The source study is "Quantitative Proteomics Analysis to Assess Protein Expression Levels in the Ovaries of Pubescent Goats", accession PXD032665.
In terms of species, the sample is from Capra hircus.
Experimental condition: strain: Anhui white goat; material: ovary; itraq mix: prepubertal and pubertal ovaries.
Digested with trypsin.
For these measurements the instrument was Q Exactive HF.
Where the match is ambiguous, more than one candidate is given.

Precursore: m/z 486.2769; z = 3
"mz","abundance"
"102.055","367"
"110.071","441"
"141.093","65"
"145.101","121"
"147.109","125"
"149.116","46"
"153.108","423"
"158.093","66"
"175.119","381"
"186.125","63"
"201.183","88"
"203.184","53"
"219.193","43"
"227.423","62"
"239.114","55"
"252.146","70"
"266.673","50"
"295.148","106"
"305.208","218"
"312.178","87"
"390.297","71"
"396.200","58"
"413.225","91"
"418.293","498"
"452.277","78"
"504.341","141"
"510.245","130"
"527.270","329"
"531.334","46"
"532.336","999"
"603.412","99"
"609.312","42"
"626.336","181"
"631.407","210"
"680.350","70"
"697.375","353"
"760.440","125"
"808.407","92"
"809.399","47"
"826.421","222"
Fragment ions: 102.055 -> imm(E); 110.071 -> imm(H); 158.093 -> y1-NH3; 175.119 -> y1; 239.114 -> int(TH); 295.148 -> y2-NH3; 312.178 -> y2; 390.297 -> a1; 396.200 -> y3-NH3; 413.225 -> y3; 418.293 -> b1; 504.341 -> a2; 510.245 -> y4-NH3; 527.270 -> y4; 532.336 -> b2; 603.412 -> a3; 609.312 -> y5-NH3; 626.336 -> y5; 631.407 -> b3; 680.350 -> y6-NH3; 697.375 -> y6; 808.407 -> y7-H2O; 809.399 -> y7-NH3; 826.421 -> y7
Possible peptides:
1. [iTRAQ8plex]-LNVEAVNTHR (99%)
Monoisotopic mass: 1455.8101 Da | Mass error: -0.8 ppm | Intensity explained: 75% | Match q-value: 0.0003 | Precursor neutral mass: 1455.809 Da